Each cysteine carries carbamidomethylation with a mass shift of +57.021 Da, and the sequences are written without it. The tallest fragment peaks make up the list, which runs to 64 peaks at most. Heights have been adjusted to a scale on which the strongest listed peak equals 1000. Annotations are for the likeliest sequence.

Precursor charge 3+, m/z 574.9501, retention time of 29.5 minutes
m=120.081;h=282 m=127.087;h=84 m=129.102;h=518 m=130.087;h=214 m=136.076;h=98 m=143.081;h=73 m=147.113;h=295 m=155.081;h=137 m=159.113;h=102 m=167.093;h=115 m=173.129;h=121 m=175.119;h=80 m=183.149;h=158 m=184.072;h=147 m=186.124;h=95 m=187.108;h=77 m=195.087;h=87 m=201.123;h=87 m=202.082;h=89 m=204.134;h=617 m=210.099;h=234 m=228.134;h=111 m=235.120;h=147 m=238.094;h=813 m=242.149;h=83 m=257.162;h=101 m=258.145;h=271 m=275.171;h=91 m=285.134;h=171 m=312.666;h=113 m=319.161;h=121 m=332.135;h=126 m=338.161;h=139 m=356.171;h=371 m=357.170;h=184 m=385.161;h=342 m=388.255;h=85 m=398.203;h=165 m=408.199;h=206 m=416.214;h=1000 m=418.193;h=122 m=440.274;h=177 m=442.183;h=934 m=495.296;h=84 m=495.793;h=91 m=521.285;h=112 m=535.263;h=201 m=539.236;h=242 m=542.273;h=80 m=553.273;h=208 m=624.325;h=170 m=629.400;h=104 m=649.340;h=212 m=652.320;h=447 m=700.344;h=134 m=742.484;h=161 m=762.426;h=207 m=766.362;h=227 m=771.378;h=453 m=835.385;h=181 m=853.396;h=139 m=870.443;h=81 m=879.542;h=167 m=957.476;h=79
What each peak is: immonium F = 120.081, int. GP-CO = 127.087, y(1)-H2O = 129.102, y(1)-NH3 = 130.087, y(1) = 147.113, int. GP = 155.081, int. NS-H2O = 184.072, y(2)-H2O = 186.124, y(2)-NH3 = 187.108, int. NS = 202.082, y(2) = 204.134, a(2) = 210.099, int. IN = 228.134, int. HP = 235.120, b(2) = 238.094, int. SVA = 258.145, int. HF = 285.134, y(3) = 319.161, int. AFH = 356.171, a(3) = 357.170, b(3) = 385.161, y(4)-H2O = 398.203, y(4) = 416.214, b(8)-H2O 2+ = 418.193, b(4) = 442.183, y(5)-H2O = 535.263, b(5) = 539.236, y(5) = 553.273, a(6) = 624.325, b(6) = 652.320, y(6) = 700.344, b(7) = 766.362, y(7) = 771.378, b(8)-H2O = 835.385, b(8) = 853.396, y(8) = 870.443, y(9) = 957.476
ID: (carb)-GHFGPINSVAFHPDGK
How sure: 0.99
Other candidates: none
Modifications: carbamylation on the N-terminus
Formula: C78H111N23O22
Precursor error: +0.6 ppm
Backbone bonds with an ion: 14 of 15
Source protein: Eukaryotic translation initiation factor 3 subunit I (EIF3I, Q13347)
Protein's organism: Homo sapiens
Observed mass: 1721.828 Da
Residues whose order the peaks leave open: G1-H2

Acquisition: This sample is of Homo sapiens origin. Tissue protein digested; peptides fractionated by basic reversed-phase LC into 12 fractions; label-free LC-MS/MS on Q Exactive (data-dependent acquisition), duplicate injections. Sample conditions: material: lung tissue; clinical group: lung squamous cell carcinoma tumor; method: label-free LC-MS/MS, Q Exactive, basic reversed-phase fractionation; fraction: bRPLC fraction 12. The digesting enzyme was trypsin. Acquired with HCD fragmentation.